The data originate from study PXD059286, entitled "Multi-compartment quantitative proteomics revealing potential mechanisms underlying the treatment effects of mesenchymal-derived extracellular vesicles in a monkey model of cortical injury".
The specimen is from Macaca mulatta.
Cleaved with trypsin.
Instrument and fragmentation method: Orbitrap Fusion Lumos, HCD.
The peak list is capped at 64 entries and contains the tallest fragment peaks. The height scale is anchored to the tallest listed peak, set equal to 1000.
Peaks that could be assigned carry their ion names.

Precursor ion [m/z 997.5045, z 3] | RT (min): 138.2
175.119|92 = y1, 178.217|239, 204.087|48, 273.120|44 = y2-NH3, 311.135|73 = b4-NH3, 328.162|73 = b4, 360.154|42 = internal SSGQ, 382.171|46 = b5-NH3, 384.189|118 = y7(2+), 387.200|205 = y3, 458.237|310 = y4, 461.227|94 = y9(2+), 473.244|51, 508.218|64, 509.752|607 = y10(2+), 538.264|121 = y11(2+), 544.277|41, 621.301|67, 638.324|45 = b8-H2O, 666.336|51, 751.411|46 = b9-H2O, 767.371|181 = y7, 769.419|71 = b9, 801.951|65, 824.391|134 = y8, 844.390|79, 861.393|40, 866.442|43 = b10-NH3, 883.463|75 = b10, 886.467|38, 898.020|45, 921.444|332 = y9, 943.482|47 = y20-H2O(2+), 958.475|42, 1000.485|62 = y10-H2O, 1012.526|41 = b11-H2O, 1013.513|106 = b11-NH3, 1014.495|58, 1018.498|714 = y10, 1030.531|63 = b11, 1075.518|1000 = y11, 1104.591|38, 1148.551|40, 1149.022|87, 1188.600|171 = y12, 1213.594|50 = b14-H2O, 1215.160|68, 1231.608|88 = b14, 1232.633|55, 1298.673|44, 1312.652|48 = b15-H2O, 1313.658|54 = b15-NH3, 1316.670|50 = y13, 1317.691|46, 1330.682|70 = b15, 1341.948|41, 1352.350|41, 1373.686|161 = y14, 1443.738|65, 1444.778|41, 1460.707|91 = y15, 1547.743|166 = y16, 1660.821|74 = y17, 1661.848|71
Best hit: QAGAAGSLLNFGSGVLSSGQLGPPGPPDAPDR
Confidence in the match: high
Modifications: none
Mass error: +0.8 ppm
Cleavages seen: 19 of 31
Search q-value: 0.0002
From protein: Inter-alpha-trypsin inhibitor heavy chain 4 (ITIH4, F7GAF7)
Organism: Macaca mulatta